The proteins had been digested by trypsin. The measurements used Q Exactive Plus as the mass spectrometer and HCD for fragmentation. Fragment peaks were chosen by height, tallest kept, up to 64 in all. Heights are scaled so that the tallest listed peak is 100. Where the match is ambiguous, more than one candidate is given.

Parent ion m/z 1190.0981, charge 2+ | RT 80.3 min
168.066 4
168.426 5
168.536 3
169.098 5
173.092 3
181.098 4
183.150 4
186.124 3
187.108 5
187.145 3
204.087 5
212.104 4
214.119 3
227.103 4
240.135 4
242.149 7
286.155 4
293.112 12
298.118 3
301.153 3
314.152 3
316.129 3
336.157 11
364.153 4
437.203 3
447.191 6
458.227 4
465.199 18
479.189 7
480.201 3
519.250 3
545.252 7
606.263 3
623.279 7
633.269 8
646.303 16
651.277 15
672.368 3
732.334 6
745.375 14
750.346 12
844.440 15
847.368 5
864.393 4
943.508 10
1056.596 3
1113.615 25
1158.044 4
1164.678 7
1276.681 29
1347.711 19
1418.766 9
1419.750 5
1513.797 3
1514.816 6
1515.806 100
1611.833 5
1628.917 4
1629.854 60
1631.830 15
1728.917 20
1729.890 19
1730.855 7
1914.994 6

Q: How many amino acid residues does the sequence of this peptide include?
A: Its length is 22 residues.

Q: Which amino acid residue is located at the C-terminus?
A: That is arginine (R).

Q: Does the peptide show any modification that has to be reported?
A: Yes. Reportable: a heavy SILAC label on R22.

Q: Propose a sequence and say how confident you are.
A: TAYEWVNPAAYGLVVVTSSEGR[Label:13C(6)15N(4)]
Confidence: very strong, 99%
Runners-up: none in contention

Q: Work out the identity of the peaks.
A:
169.098 → PA internal
173.092 → b2
186.124 → VN-CO internal
212.104 → NP internal
214.119 → VN internal
240.135 → PAA internal
242.149 → y2
286.155 → WV internal
293.112 → YE internal
298.118 → EW-H2O internal
316.129 → EW internal
336.157 → b3
364.153 → AYE internal
437.203 → a4
447.191 → b4-H2O
458.227 → y4
465.199 → b4
545.252 → y5
623.279 → a5
633.269 → b5-H2O
646.303 → y6
651.277 → b5
732.334 → b6-H2O
745.375 → y7
750.346 → b6
844.440 → y8
847.368 → b7-NH3
864.393 → b7
943.508 → y9
1056.596 → y10
1113.615 → y11
1276.681 → y12
1347.711 → y13
1418.766 → y14
1515.806 → y15
1611.833 → y16-H2O
1629.854 → y16
1728.917 → y17
1914.994 → y18

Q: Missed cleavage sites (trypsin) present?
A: No, none.

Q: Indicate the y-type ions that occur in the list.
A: y2, y4, y5, y6, y7, y8, y9, y10, y11, y12, y13, y14, y15, y16, y17 and y18.

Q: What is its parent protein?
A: E3 ubiquitin-protein ligase HECTD1 (HECTD1, Q9ULT8), residues 1086 to 1107.

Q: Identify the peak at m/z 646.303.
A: Identity of m/z 646.303: y6 - the last 6 residues (TSSEGR), charge 1+.